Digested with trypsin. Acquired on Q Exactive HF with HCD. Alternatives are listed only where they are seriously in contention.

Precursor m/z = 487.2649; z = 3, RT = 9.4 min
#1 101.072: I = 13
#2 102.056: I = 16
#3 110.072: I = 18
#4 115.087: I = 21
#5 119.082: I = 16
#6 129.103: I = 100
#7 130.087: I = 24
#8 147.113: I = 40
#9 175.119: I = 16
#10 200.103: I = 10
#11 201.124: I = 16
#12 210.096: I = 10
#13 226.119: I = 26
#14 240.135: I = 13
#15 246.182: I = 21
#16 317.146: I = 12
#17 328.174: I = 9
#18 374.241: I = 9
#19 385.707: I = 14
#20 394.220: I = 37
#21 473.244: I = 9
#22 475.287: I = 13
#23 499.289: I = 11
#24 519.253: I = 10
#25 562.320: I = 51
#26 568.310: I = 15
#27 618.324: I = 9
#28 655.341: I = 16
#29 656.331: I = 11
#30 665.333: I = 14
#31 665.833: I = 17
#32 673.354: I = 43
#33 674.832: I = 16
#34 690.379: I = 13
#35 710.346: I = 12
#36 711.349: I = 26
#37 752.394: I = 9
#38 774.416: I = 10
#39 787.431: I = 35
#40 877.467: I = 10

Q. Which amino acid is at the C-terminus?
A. K = lysine.

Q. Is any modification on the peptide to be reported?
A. The answer is no.

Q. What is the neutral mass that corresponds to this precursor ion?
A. 1458.773 Da, obtained as 3 × (m/z − 1.00728).

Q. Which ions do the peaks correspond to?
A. 101.072 Q immonium; 102.056 E immonium; 129.103 y1-H2O; 130.087 y1-NH3; 147.113 y1; 226.119 internal PQ; 246.182 y2; 317.146 internal QST; 328.174 b6-H2O²⁺; 374.241 y4; 385.707 b7²⁺; 394.220 y8²⁺; 475.287 y5; 499.289 b4; 562.320 y6; 568.310 b5-H2O; 655.341 b6-H2O; 656.331 b6-NH3; 673.354 b6; 690.379 y7; 752.394 b7-H2O; 787.431 y8

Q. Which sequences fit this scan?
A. KLEQSSPQSTGAVK
Estimated probability: 0.99

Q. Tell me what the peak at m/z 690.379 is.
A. m/z 690.379 is labelled y7, which refers to the last 7 residues (QSTGAVK), charge 1+.

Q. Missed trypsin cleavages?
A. 1 found, after K1.